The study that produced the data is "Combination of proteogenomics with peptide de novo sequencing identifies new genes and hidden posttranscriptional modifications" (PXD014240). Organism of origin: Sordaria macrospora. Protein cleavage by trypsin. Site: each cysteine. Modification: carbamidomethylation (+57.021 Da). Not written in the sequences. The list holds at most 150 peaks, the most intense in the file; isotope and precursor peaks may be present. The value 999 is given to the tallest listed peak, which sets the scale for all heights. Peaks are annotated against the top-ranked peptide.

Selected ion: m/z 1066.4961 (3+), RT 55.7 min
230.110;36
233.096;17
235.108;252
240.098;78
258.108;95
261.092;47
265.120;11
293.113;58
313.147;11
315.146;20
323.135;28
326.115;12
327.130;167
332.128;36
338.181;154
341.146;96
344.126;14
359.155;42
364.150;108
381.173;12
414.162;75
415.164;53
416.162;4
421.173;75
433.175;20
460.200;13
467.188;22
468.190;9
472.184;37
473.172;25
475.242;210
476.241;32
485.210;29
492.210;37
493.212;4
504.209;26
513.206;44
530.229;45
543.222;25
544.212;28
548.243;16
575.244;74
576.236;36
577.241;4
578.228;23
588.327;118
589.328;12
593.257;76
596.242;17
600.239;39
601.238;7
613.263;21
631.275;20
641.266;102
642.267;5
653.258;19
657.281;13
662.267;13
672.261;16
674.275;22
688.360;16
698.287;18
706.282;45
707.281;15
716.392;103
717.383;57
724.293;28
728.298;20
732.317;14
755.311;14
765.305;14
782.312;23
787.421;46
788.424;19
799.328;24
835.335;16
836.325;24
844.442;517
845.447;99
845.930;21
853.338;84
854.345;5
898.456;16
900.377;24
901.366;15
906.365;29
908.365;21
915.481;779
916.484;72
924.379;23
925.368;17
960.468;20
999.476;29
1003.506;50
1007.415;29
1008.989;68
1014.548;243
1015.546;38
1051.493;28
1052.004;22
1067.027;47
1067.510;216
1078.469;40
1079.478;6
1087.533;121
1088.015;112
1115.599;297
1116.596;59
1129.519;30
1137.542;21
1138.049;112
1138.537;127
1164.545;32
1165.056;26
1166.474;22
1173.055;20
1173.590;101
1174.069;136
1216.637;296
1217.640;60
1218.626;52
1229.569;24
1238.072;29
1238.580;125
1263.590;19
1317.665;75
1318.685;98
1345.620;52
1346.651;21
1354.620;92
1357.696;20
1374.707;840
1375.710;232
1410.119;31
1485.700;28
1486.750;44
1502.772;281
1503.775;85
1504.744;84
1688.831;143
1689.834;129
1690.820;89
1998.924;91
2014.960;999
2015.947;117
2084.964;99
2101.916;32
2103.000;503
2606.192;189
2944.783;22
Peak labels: {"338.181": "y2", "475.242": "y3", "588.327": "y4", "716.392": "y5", "787.421": "y6", "844.442": "y7", "915.481": "y8", "1014.548": "y9", "1115.599": "y10", "1216.637": "y11", "1374.707": "y13", "1502.772": "y14", "1688.831": "y15", "2014.960": "y18", "1051.493": "y19 2+", "1137.542": "y21 2+", "1173.055": "y22 2+", "235.108": "b2", "364.150": "b3", "492.210": "b4", "593.257": "b5", "724.293": "b6", "853.338": "b7", "924.379": "b8", "898.456": "y8-NH3", "1357.696": "y13-NH3", "999.476": "y18-NH3 2+", "2084.964": "y19-NH3", "1164.545": "y22-NH3 2+", "575.244": "b5-H2O", "576.236": "b5-NH3", "706.282": "b6-H2O", "835.335": "b7-H2O", "836.325": "b7-NH3", "906.365": "b8-H2O", "1007.415": "b9-H2O", "1078.469": "b10-H2O", "1166.474": "b11-NH3", "233.096": "internal-TM", "240.098": "internal-EQ-H2O", "258.108": "internal-EQ", "261.092": "internal-ME", "265.120": "internal-YE-CO", "293.113": "internal-YE", "315.146": "internal-WQ", "327.130": "internal-PND", "332.128": "internal-MEA", "341.146": "internal-EQT-H2O", "359.155": "internal-EQT", "414.162": "internal-SPND", "421.173": "internal-YEQ", "433.175": "internal-TMEA", "513.206": "internal-PNDW", "544.212": "internal-NDWQ", "641.266": "internal-PNDWQ", "698.287": "internal-PNDWQG", "476.241": "y3 13C", "493.212": "b4 13C", "577.241": "b5-NH3 13C", "589.328": "y4 13C", "642.267": "internal-PNDWQ 13C", "707.281": "b6-H2O 13C", "788.424": "y6 13C", "845.447": "y7 13C", "854.345": "b7 13C", "916.484": "y8 13C", "1015.546": "y9 13C", "1079.478": "b10-H2O 13C", "1116.596": "y10 13C", "1165.056": "y22-NH3 2+ 13C", "1217.640": "y11 13C", "1375.710": "y13 13C", "1503.775": "y14 13C", "1689.834": "y15 13C", "2015.947": "y18 13C"}
Putative peptide: AYEQTMEATASPNDWQGTTTVAGAQLHYR
Match confidence: 99%
Modified residues: none
Calculated monoisotopic mass: 3196.4520 Da
Matched intensity: 69%
Bond coverage: 22 of 28
Organism: Sordaria macrospora
Measured neutral mass: 3196.466 Da